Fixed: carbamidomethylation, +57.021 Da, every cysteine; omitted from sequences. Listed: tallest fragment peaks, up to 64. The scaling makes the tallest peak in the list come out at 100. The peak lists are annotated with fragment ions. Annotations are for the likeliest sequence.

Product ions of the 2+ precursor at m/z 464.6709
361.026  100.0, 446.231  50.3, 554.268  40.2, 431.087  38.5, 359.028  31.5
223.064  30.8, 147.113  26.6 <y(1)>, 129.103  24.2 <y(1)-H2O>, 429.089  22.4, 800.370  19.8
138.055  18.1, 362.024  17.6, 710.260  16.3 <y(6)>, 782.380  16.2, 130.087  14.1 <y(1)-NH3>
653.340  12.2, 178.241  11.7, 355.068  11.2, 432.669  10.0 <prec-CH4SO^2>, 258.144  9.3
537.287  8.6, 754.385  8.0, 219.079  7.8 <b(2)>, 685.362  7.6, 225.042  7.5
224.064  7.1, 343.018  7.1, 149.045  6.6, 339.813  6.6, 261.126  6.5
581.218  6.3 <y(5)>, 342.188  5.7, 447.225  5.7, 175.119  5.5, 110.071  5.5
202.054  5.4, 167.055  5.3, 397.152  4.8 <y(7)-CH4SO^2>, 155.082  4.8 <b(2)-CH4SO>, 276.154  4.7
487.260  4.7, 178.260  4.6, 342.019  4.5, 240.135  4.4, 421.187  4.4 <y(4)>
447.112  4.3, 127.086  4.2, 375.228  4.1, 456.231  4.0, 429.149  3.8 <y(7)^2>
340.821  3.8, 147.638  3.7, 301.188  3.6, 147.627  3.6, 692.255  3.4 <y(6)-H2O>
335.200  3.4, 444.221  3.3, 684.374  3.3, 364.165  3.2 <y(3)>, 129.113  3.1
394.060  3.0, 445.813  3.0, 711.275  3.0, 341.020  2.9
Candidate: AM[+15.9949]ECGCGK 90%
Modified residues: oxidation on M2
Formula: C33H57N11O14S3
Mass error: +2.6 ppm
Intensity explained: 18%
Bond coverage: 6 of 7
Neutral mass: 927.327 Da
Order taken from the database: C6-G7
Another precursor seems to contribute: RANPDVEK [z=2] - y(2) 276.15, b(3) 342.19, b(5) 554.27, b(6) 653.34, b(7) 782.38

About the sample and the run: The biological material was derived from Moorella thermoacetica ATCC 39073. The sample: strain: ATCC 39073. Enzyme: trypsin. Fragmentation was carried out by HCD, with Orbitrap Fusion Lumos as the instrument.